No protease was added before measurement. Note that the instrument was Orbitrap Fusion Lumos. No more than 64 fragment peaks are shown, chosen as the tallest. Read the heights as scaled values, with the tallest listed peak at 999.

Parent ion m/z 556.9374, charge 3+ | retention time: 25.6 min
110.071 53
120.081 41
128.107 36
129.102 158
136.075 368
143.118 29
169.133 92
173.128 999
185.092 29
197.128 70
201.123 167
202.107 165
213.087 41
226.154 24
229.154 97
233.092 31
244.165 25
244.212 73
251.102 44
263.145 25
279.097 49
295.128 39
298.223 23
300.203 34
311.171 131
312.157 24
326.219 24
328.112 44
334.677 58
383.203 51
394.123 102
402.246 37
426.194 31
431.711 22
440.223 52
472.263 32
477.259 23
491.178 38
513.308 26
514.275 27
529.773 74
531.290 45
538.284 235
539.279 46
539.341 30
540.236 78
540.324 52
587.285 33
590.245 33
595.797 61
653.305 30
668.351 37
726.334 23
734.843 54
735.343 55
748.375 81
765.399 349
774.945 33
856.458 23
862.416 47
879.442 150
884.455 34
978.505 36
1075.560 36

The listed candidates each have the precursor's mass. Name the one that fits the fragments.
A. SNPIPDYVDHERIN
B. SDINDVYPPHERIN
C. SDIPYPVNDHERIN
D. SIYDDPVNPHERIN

D, i.e. SIYDDPVNPHERIN. Matched ions (b and y): 4 for A, 6 for B, 4 for C and 15 for D.

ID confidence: 0.99
Marked peaks: 110.071 -> imm H, 136.075 -> imm Y, 169.133 -> internal PV-CO, 173.128 -> a2, 185.092 -> internal DP-CO, 197.128 -> internal PV, 201.123 -> b2, 213.087 -> internal DP, 251.102 -> internal YD-CO, 279.097 -> internal YD, 311.171 -> internal PVN, 312.157 -> internal DPV, 328.112 -> internal DDP, 334.677 -> y5++, 383.203 -> y6++, 394.123 -> internal YDD, 402.246 -> y3, 431.711 -> y7-NH3++, 440.223 -> y7++, 491.178 -> internal YDDP, 529.773 -> y9-NH3++, 531.290 -> y4, 538.284 -> y9++, 587.285 -> y10-NH3++, 595.797 -> y10++, 653.305 -> y11++, 668.351 -> y5, 726.334 -> y12-NH3++, 734.843 -> y12++, 735.343 -> y12++ iso1, 748.375 -> y6-NH3, 765.399 -> y6, 862.416 -> y7-NH3, 879.442 -> y7, 978.505 -> y8, 1075.560 -> y9